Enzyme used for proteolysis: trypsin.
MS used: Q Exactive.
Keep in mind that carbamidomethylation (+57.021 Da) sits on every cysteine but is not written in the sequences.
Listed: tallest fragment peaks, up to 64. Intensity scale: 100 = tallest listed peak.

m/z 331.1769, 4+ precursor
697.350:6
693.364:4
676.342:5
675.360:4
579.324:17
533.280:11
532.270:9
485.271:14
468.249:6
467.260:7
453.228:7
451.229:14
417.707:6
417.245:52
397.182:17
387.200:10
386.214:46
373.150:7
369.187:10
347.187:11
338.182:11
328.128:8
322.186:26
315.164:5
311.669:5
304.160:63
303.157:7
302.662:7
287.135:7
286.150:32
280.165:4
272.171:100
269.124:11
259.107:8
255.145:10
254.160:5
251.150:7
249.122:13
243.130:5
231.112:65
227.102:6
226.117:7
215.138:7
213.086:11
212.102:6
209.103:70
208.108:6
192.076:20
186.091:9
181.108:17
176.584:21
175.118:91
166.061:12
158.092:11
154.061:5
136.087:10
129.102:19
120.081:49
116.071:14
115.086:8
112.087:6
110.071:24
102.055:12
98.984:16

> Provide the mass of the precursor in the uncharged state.
1320.678 Da [(m/z − 1.00728) × 4].

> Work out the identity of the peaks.
175.118 [y1], 304.160 [y2], 417.245 [y3], 532.270 [y4], 315.164 [y5++], 209.103 [b2], 322.186 [b3], 451.229 [b4], 226.117 [b4++], 579.324 [b5], 693.364 [b6], 347.187 [b6++], 453.228 [b8++], 158.092 [y1-NH3], 286.150 [y2-H2O], 287.135 [y2-NH3], 675.360 [b6-H2O], 676.342 [b6-NH3], 338.182 [b6-H2O++], 387.200 [b7-NH3++], 181.108 [a2], 212.102 [int. NP], 213.086 [int. PD], 251.150 [int. HL], 485.271 [int. LEKN], 102.055 [imm. E], 110.071 [imm. H], 112.087 [imm. R-NH3]

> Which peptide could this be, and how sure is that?
AHLEKNPDLER (0.99)

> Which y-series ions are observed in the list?
y1, y2, y3, y4 and y5.

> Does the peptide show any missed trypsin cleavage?
1, after K5.